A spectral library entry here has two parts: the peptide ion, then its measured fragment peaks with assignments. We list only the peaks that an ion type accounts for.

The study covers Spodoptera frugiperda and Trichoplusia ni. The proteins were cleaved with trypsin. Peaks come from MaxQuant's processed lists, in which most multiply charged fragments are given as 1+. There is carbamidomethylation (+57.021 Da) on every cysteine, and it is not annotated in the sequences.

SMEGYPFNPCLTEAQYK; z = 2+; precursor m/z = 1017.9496
129.102		78 = y1-H2O
136.076		343 = immonium Y
147.113		85 = y1
187.071		94 = int EG
191.085		406 = a2
217.134		283 = int PF-CO
219.080		395 = b2
245.129		270 = int PF
258.091		113 = int PC
261.091		73 = int ME
310.176		156 = y2
318.112		96 = int MEG
348.123		85 = b3
359.171		481 = int PFN
371.175		133 = int PCL
387.131		70 = b4-H2O
405.143		172 = b4
472.223		70 = int PCLT
509.272		211 = y4
601.266		106 = int PCLTE
638.318		125 = y5
672.300		107 = int PCLTEA
739.365		259 = y6
852.451		106 = y7
1012.469		86 = y8
1109.530		1000 = y9
1223.573		243 = y10
1370.636		77 = y11
1467.694		594 = y12
Estimated probability: 99%

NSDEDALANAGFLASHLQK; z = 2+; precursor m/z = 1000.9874
110.072		179 = immonium H
120.081		179 = immonium F
129.102		188 = y1-H2O
147.113		233 = y1
174.087		171 = a2
184.072		142 = b2-H2O
202.082		588 = b2
245.077		228 = int DE
258.145		164 = y2-NH3
275.171		175 = y2
317.109		219 = b3
360.104		203 = int DED
388.256		212 = y3
429.127		156 = b4-NH3
446.152		133 = b4
525.319		380 = y4
543.171		150 = b5-H2O
561.179		205 = b5
612.347		510 = y5
614.205		171 = b6-H2O
615.190		273 = b6-NH3
632.213		299 = b6
683.383		407 = y6
728.273		145 = b7-NH3
796.468		231 = y7
943.533		165 = y8
1071.596		453 = y10
1168.616		170 = y11-NH3
1185.638		662 = y11
1239.653		173 = y12-NH3
1256.675		1000 = y12
1369.760		382 = y13
1440.805		151 = y14
Estimated probability: 99%

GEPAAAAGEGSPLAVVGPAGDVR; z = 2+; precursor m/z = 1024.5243
141.102		133 = int PA-CO
169.097		298 = int PA
175.119		294 = y1
187.072		114 = b2
240.134		505 = int PAA
274.187		1000 = y2
284.123		163 = b3
311.171		391 = int PAAA
355.160		140 = b4
426.197		253 = b5
439.230		97 = int PAAAAG
497.236		257 = b6
568.273		214 = b7
614.326		201 = y6
625.296		96 = b8
671.348		594 = y7
770.416		430 = y8
869.486		252 = y9
940.521		210 = y10
1150.659		933 = y12
1237.693		196 = y13
1294.712		657 = y14
1480.777		781 = y16
1551.813		488 = y17
1622.847		295 = y18
1693.887		96 = y19
Estimated probability: 99%

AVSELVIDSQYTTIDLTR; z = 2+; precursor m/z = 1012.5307
136.076		84 = immonium Y
143.118		180 = a2
171.113		295 = b2
175.119		321 = y1
185.165		93 = int LV-CO
213.160		107 = int LV
217.082		317 = int SE
240.134		99 = b3-H2O
243.133		93 = int EL
258.143		155 = b3
276.167		98 = y2
312.156		153 = int SEL-H2O
330.166		629 = int SEL
369.177		293 = b4-H2O
387.188		272 = b4
389.251		534 = y3
429.236		203 = int VSEL
472.276		154 = a5
482.262		292 = b5-H2O
500.271		465 = b5
504.278		285 = y4
581.331		81 = b6-H2O
599.339		159 = b6
617.362		87 = y5
718.410		140 = y6
819.456		240 = y7
982.519		304 = y8
1110.580		146 = y9
1197.610		724 = y10
1312.637		877 = y11
1425.721		1000 = y12
1524.789		474 = y13
1637.876		101 = y14
Estimated probability: 99%

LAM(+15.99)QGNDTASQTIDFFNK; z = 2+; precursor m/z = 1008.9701
120.081		469 = immonium F
129.102		569 = y1-H2O
130.086		163 = y1-NH3
147.113		299 = y1
157.133		164 = a2
185.128		406 = b2
219.080		168 = int AM(+15.99)
235.107		106 = int DF-CO
244.129		227 = y2-NH3
261.156		991 = y2
262.119		119 = int FN
263.102		170 = int DF
268.166		168 = b3-CH4SO
276.101		546 = int M(+15.99)Q
332.163		380 = b3
333.122		111 = int M(+15.99)QG
347.138		150 = int AM(+15.99)Q
391.197		105 = y3-NH3
408.225		743 = y3
410.172		119 = int DFF
460.222		121 = b4
555.293		861 = y4
653.294		111 = y5-NH3
670.319		1000 = y5
783.405		306 = y6
884.455		426 = y7
995.487		144 = y8-NH3
1099.540		605 = y9
1170.579		395 = y10
1271.628		365 = y11
1557.720		298 = y14
Estimated probability: 99%